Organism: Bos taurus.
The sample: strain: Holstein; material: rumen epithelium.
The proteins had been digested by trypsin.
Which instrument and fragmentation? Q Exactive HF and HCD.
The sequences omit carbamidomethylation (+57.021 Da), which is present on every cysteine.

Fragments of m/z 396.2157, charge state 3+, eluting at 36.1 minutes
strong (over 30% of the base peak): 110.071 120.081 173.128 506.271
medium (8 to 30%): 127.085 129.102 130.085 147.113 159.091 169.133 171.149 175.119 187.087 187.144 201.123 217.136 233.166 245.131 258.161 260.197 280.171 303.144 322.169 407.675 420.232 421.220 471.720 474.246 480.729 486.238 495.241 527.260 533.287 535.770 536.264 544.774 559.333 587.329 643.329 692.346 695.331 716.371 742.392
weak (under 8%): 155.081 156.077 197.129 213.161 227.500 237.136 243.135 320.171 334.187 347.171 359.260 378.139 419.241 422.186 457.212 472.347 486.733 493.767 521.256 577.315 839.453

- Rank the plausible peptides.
  SIFPVHPSFR
Estimated confidence: 0.99

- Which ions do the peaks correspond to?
  110.071,H immonium
120.081,F immonium
169.133,int. PV-28
173.128,a2
175.119,y1
197.129,int. PV
201.123,b2
237.136,int. VH
245.131,int. FP
322.169,y5^2
334.187,int. PVH
420.232,y7^2
421.220,int. VHPS
493.767,y8^2
506.271,y4
643.329,y5
742.392,y6
839.453,y7

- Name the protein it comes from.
  von Willebrand factor A domain-containing protein 8 (VWA8, F1MIM5), residues 536 to 545.